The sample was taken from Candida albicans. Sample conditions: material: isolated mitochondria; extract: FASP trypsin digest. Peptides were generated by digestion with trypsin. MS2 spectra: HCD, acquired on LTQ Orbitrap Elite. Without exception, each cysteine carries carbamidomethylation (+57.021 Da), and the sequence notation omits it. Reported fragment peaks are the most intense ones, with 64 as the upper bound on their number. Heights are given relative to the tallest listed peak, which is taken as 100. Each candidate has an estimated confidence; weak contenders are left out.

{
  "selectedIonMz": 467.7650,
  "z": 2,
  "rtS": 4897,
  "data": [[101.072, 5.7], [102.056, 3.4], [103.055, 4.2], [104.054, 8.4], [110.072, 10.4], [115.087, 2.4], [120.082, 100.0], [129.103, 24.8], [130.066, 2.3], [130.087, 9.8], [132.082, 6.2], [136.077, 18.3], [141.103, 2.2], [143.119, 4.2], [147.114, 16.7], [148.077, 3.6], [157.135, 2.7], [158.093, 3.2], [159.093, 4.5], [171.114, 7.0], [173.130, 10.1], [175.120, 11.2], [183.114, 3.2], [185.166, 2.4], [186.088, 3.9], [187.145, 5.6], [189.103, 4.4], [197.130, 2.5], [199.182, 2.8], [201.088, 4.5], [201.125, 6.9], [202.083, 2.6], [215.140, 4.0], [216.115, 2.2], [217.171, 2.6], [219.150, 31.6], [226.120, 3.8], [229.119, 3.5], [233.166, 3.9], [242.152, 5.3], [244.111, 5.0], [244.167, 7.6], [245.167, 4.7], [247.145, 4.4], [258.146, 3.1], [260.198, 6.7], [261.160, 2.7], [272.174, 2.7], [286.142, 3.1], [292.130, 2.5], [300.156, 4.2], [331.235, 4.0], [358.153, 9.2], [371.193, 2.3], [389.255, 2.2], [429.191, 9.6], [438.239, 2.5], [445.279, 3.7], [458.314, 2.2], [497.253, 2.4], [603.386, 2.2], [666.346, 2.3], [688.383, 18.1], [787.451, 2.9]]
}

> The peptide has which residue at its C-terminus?
Residue: lysine (K).

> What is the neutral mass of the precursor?
933.515 Da, from (m/z − 1.00728) × 2.

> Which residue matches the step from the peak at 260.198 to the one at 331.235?
For a gap of 71.037, the match is alanine (A), with residue mass 71.037.

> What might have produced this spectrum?
FVGWNALK - very high

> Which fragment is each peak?
120.082 (imm(F)), 129.103 (y1-H2O), 130.087 (y1-NH3), 147.114 (y1), 158.093 (internal NA-CO), 159.093 (imm(W)), 186.088 (internal NA), 216.115 (internal GW-CO), 219.150 (a2), 244.111 (internal GW), 247.145 (b2), 260.198 (y2), 331.235 (y3), 358.153 (internal GWN), 429.191 (internal GWNA), 445.279 (y4), 688.383 (y6), 787.451 (y7)

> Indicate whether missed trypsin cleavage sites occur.
Missed cleavages: none.

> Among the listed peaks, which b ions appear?
b2.

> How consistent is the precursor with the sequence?
m/z (calc) = 467.7609; error = +8.8 ppm.